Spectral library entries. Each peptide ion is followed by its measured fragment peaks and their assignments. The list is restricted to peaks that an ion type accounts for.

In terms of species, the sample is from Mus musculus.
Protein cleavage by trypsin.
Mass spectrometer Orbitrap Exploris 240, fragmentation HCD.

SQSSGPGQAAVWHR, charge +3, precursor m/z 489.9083
159.092; I=0.11 "W immonium"
175.119; I=0.62 "y1"
188.103; I=0.11 "a2"
198.089; I=0.07 "b2-H2O"
199.072; I=0.21 "b2-NH3"
212.104; I=0.09 "int(GPG)"
216.098; I=0.79 "b2"
283.141; I=0.25 "int(PGQ)"
295.147; I=0.07 "y2-NH3"
303.126; I=0.07 "b3"
312.178; I=0.40 "y2"
334.687; I=0.06 "y5(2+)"
340.160; I=0.11 "int(GPGQ)"
425.214; I=0.11 "int(PGQAA)"
498.258; I=0.73 "y3"
502.757; I=0.22 "y9-NH3(2+)"
511.271; I=0.58 "y9(2+)"
531.265; I=0.07 "y10-NH3(2+)"
539.781; I=0.41 "y10(2+)"
583.298; I=0.12 "y11(2+)"
583.798; I=0.13 "y11(2+) M+1"
597.325; I=0.56 "y4"
626.807; I=0.25 "y12(2+)"
668.363; I=0.80 "y5"
739.399; I=1.00 "y6"
867.457; I=0.18 "y7"
924.480; I=0.32 "y8"
1021.538; I=0.09 "y9"
Estimated probability: 0.99

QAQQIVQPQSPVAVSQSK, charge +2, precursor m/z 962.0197
234.146; I=0.04 "y2"
242.149; I=0.04 "int(QI)"
311.134; I=0.22 "b3-NH3"
328.159; I=0.09 "b3"
439.193; I=0.74 "b4-NH3"
449.237; I=0.20 "y4"
548.298; I=0.05 "y5"
552.275; I=0.67 "b5-NH3"
619.340; I=0.08 "y6"
651.348; I=0.21 "b6-NH3"
815.460; I=0.16 "y8"
902.495; I=0.09 "y9"
1110.594; I=0.05 "y11-NH3"
1127.604; I=1.00 "y11"
1237.672; I=0.06 "y12-H2O"
1238.643; I=0.26 "y12-NH3"
1255.651; I=0.19 "y12"
1354.734; I=0.24 "y13"
Estimated probability: 0.99